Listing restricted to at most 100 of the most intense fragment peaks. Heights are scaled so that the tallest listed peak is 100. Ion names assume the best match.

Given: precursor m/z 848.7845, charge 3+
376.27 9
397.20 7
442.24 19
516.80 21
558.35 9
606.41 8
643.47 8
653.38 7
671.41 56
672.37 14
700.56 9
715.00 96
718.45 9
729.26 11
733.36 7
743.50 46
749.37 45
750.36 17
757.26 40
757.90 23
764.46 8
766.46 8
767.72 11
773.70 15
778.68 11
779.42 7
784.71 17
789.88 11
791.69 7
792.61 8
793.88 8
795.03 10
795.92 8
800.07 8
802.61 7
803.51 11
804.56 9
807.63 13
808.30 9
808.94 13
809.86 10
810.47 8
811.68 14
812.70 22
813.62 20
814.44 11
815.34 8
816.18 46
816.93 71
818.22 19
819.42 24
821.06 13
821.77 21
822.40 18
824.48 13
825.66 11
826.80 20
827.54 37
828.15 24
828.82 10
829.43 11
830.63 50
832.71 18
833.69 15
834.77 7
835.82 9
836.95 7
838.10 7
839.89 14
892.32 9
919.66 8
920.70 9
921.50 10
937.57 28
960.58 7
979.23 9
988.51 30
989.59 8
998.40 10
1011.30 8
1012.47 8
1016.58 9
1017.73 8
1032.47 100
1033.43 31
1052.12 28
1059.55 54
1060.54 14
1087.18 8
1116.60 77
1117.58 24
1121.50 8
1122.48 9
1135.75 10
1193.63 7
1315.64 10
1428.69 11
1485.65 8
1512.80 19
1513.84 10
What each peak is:
442.24  y4
749.37  y7 +P(ox)GH
1032.47  y10 +P(ox)GL
516.80  y10++
1315.64  y13 +P(ox)GL
1428.69  y14 +P(ox)
715.00  y14++
1485.65  y15 +G
743.50  y15++
937.57  y19++
558.35  b4
671.41  b5 +L
988.51  b8 +P(ox)GF
1059.55  b9 +A
1116.60  b10 +G
700.56  b13++ +P(ox)P(ox)G
1512.80  b14 +L
757.26  b14++
1052.12  b20++
653.38  b5-H2O
766.46  b6-H2O
960.58  a8
672.37  b5 isotope
750.36  y7 isotope
989.59  b8 isotope
1033.43  y10 isotope
1060.54  b9 isotope
1117.58  b10 isotope
1513.84  b14 isotope
Sequence: (tmt)-GITGLP(ox)GFAGP(ox)P(ox)GLP(ox)GLP(ox)GHP(ox)GPR
Match confidence: speculative
Measured neutral mass: 2543.332 Da

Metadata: Sample species: Mus musculus. Digestion protease: trypsin. Note that the data were acquired on Orbitrap Fusion Lumos with CID fragmentation. Low-resolution MS/MS; allow 0.5 m/z on fragment masses.